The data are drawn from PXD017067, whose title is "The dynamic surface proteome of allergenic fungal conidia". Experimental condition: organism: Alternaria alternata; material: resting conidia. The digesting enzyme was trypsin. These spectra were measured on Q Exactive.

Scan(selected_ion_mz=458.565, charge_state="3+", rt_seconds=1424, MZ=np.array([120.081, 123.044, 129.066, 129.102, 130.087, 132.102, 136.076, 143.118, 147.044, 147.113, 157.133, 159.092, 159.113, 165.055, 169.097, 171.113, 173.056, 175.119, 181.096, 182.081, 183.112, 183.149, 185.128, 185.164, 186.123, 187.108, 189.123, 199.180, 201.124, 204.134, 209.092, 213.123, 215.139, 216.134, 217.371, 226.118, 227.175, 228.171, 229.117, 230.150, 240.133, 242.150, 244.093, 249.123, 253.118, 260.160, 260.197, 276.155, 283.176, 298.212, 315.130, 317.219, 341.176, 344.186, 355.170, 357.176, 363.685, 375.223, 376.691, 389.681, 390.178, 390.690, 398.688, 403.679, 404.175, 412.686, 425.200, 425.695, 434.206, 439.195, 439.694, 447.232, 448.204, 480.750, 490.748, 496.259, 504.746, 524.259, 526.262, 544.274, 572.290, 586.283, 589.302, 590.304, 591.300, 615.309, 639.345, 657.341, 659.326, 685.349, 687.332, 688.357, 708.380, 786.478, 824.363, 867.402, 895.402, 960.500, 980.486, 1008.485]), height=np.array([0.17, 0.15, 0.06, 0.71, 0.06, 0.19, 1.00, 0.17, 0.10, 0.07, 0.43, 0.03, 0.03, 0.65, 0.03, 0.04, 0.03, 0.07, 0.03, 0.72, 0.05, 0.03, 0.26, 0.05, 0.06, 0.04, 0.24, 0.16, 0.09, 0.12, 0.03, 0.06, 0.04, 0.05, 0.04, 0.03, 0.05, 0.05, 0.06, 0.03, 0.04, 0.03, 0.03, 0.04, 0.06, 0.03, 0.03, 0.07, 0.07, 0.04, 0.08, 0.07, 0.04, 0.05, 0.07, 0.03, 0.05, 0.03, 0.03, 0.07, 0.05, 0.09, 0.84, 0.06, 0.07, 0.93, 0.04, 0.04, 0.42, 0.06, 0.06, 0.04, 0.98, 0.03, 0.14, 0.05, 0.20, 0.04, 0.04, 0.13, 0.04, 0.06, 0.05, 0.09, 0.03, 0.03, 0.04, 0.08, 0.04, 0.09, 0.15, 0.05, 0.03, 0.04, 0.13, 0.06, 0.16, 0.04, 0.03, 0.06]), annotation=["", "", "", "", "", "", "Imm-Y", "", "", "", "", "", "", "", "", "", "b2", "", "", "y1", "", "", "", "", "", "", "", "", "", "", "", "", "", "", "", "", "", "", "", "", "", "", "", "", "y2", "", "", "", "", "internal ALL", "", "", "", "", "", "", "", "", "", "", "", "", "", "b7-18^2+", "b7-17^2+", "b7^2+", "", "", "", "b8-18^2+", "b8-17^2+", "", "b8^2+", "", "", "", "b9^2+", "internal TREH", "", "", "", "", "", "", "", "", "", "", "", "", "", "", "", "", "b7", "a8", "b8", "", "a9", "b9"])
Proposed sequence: DGQTREHALLAY
Match probability: 0.99
Formula: C59H92N18O20
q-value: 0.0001
Neutral mass: 1372.673 Da
Stretches of unproven order: D1-G2, Q3-H7